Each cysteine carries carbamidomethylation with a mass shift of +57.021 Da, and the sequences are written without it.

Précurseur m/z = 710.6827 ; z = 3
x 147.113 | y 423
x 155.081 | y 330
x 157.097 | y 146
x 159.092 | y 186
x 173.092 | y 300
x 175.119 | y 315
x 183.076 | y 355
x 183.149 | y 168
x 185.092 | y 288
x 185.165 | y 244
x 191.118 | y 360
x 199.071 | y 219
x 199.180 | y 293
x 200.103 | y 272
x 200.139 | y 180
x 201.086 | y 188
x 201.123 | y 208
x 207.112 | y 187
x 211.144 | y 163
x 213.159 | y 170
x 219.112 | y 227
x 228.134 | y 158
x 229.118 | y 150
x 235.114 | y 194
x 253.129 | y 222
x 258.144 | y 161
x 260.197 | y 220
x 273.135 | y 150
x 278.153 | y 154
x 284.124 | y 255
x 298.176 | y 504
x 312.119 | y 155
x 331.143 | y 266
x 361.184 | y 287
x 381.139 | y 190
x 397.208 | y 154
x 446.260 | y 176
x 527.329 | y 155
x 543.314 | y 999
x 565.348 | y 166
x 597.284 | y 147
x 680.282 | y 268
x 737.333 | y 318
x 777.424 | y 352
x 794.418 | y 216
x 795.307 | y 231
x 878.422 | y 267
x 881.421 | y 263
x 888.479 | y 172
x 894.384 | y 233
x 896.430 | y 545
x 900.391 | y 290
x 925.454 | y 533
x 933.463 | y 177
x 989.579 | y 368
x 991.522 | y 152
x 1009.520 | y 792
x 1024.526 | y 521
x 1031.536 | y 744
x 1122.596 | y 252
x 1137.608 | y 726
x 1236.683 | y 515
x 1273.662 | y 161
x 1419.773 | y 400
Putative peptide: EAESFMAQVIVMNHPGEIK (very high, 99%)
Precursor error: -1.1 ppm
Intensity explained: 32%
From protein: Elongation factor 1-alpha (G4VAD2)
Position in protein: 340-358
Peak labels: 147.11 -> y1, 173.09 -> a2, 183.08 -> b2-H2O, 201.09 -> b2, 260.20 -> y2, 284.12 -> int(PGE), 312.12 -> b3-H2O, 331.14 -> int(MAQ), 397.21 -> int(PGEI), 446.26 -> y4, 543.31 -> y5, 794.42 -> y7, 925.45 -> y8, 1024.53 -> y9, 1137.61 -> y10, 1236.68 -> y11

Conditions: Taxonomy: Schistosoma mansoni. Recorded for this sample: material: male posterior third (back end); time: adult, 45 days after mouse infection; sex: male. The proteins had been digested by trypsin.